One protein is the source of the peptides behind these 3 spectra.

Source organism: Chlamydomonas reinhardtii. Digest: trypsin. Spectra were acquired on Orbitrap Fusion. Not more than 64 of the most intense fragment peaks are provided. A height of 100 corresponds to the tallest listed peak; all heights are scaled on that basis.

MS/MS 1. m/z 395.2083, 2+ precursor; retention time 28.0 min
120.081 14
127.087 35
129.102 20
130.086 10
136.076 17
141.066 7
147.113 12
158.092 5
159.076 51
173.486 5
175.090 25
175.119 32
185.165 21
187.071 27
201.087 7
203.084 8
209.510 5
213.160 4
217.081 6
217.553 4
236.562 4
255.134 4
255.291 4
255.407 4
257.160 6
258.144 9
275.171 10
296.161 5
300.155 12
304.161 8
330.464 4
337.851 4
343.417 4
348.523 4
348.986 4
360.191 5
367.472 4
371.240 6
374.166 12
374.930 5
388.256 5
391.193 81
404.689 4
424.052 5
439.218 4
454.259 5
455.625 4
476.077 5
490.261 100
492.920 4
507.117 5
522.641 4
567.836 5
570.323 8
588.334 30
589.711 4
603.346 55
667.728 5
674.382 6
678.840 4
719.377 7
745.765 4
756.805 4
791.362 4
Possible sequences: {"DALVSER": "high"}
What each peak is:
m/z 175.12: y1
m/z 304.16: y2
m/z 391.19: y3
m/z 490.26: y4
m/z 603.35: y5
m/z 674.38: y6
m/z 187.07: b2
m/z 300.16: b3
m/z 158.09: y1-NH3
m/z 374.17: y3-NH3
m/z 159.08: a2
m/z 185.17: internal LV-CO
m/z 213.16: internal LV
m/z 217.08: internal SE

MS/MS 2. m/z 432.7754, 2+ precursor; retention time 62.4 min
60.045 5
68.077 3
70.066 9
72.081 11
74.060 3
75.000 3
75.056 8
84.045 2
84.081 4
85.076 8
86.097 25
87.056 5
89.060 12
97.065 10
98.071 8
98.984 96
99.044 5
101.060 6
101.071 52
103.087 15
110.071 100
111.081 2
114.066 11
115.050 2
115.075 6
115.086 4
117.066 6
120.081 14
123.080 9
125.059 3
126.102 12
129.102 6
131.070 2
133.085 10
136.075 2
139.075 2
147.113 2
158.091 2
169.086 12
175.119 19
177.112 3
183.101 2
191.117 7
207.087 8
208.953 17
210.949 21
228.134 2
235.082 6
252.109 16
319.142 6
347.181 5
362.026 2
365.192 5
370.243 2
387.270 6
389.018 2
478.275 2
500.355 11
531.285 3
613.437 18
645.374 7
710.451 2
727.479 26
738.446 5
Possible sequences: {"HNLIVLR": "high"}
What each peak is:
m/z 175.12: y1
m/z 387.27: y3
m/z 500.36: y4
m/z 613.44: y5
m/z 727.48: y6
m/z 252.11: b2
m/z 365.19: b3
m/z 478.28: b4
m/z 158.09: y1-NH3
m/z 370.24: y3-NH3
m/z 710.45: y6-NH3
m/z 235.08: b2-NH3
m/z 347.18: b3-H2O
m/z 72.08: imm V
m/z 86.10: imm L/I
m/z 87.06: imm N
m/z 110.07: imm H

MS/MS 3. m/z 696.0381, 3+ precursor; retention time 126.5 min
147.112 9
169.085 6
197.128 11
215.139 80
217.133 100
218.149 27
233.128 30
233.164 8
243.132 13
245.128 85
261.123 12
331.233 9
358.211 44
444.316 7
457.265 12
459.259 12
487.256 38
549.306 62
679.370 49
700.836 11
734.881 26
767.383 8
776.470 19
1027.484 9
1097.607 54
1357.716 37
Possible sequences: {"EIPFLEPYPSHANFILAK": "high"}
What each peak is:
m/z 147.11: y1
m/z 218.15: y2
m/z 331.23: y3
m/z 444.32: y4
m/z 776.47: y7
m/z 457.27: y8 2+
m/z 1097.61: y10
m/z 549.31: y10 2+
m/z 1357.72: y12
m/z 679.37: y12 2+
m/z 243.13: b2
m/z 487.26: b4
m/z 734.88: y13-H2O 2+
m/z 215.14: a2
m/z 459.26: a4
m/z 217.13: internal PF-CO
m/z 233.13: internal PY-CO
m/z 245.13: internal PF
m/z 261.12: internal PY
m/z 358.21: internal IPF

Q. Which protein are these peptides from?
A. histidinol-phosphate transaminase (CHLRE_16g672385v5, A8J3D3).

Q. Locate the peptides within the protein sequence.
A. HNLIVLR (223-229), DALVSER (287-293), EIPFLEPYPSHANFILAK (302-319).

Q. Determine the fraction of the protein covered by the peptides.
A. Sequence coverage: 32/373 residues, 9%.